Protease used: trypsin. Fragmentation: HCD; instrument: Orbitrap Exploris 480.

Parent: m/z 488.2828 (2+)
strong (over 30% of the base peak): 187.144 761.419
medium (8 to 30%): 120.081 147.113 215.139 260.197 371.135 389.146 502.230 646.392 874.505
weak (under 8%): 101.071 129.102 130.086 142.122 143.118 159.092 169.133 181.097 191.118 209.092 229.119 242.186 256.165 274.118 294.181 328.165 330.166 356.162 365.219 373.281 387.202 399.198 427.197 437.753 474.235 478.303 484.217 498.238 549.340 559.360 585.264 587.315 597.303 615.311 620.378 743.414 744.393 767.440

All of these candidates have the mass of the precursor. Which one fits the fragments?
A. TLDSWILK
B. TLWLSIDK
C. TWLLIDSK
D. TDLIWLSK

A
Per candidate, the matched b and y ions number 10 for A, 5 for B, 3 for C and 5 for D.

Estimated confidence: near certain, 99%
Explained peaks: y1-H2O at 129.102, y1-NH3 at 130.086, y1 at 147.113, Imm-W at 159.092, a2 at 187.144, b2 at 215.139, int(LD) at 229.119, y2-H2O at 242.186, y2 at 260.197, int(SW) at 274.118, b3 at 330.166, int(DSW-H2O) at 371.135, y3 at 373.281, int(SWI) at 387.202, int(DSW) at 389.146, y7++ at 437.753, int(LDSW) at 502.230, y4 at 559.360, b5-H2O at 585.264, y5 at 646.392, y6-H2O at 743.414, y6-NH3 at 744.393, y6 at 761.419, y7 at 874.505